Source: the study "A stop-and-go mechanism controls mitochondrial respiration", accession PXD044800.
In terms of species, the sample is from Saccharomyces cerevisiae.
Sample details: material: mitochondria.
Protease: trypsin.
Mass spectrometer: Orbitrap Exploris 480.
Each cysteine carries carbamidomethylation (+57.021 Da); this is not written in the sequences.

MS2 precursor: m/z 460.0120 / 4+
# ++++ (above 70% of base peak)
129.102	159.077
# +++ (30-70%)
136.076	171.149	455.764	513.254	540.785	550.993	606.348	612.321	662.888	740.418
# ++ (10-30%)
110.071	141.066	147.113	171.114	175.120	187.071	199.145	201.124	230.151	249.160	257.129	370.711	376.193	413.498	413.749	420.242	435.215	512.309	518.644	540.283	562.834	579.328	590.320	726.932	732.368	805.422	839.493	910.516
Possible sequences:
- DAPTKISTLAVKVHGGSR (confidence 0.99)
PTMs: none
Formula: C79H137N25O25
Calculated mass: 1836.0217 Da
Precursor mass error: -1.5 ppm
Bond coverage: 13 of 17
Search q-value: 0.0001
Protein match: Cytochrome b-c1 complex subunit 2, mitochondrial (QCR2, P07257)
Organism: Saccharomyces cerevisiae
Measured neutral mass: 1836.019 Da
What each peak is:
- 175.120: y1
- 376.193: y4
- 513.254: y5
- 257.129: y5++
- 612.321: y6
- 740.418: y7
- 370.711: y7++
- 839.493: y8
- 420.242: y8++
- 910.516: y9
- 455.764: y9++
- 512.309: y10++
- 562.834: y11++
- 606.348: y12++
- 726.932: y14++
- 518.644: y15+++
- 550.993: y16+++
- 413.498: y16++++
- 187.071: b2
- 662.888: b13++
- 159.077: a2
- 171.114: internal AV
- 201.124: internal IS
- 230.151: internal TK
- 110.071: H immonium
- 413.749: y16++++ iso1